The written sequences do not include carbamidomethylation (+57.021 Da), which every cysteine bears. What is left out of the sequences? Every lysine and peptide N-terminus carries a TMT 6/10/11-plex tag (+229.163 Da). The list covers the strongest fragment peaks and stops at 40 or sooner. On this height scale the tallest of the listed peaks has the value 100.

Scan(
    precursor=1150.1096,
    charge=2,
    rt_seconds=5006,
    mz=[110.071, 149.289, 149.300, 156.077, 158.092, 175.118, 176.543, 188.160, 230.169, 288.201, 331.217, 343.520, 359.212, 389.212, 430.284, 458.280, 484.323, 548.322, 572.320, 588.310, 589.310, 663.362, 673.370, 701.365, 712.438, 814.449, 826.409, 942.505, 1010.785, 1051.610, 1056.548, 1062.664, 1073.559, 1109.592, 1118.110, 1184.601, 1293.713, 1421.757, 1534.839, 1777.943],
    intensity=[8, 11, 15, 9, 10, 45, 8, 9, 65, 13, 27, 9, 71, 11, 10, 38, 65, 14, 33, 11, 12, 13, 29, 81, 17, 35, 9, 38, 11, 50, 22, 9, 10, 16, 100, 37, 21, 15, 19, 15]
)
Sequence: EVNELQNQPLELDIM[Oxidation]LR [confident, 99%]
PTMs: oxidation on M15 | Chemical formula: C96[13C]4H168N25[15N]O33S | Calculated mass: 2298.2092 Da | Precursor error: -2.0 ppm | Cleavages seen: 11 of 16 | Neutral mass: 2298.205 Da | Residues the ladder does not order: P9-D13, I14-M15
What each peak is: y1-NH3 (158.092) | y1 (175.118) | intact tag (230.169) | y2 (288.201) | a1 (331.217) | b1 (359.212) | a2 (430.284) | b2 (458.280) | y4-CH4SO (484.323) | y4 (548.322) | b3 (572.320) | a4 (673.370) | b4 (701.365) | y6-CH4SO (712.438) | b5 (814.449) | b6 (942.505) | y9-CH4SO (1051.610) | b7 (1056.548) | parent-CH4SO^2+ (1118.110) | b8 (1184.601) | y11-CH4SO (1293.713) | y15-CH4SO (1777.943)

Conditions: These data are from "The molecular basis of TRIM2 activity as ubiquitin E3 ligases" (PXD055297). The study covers Homo sapiens and Mus musculus. Proteins were subjected to digestion with trypsin. Fragmentation used: HCD.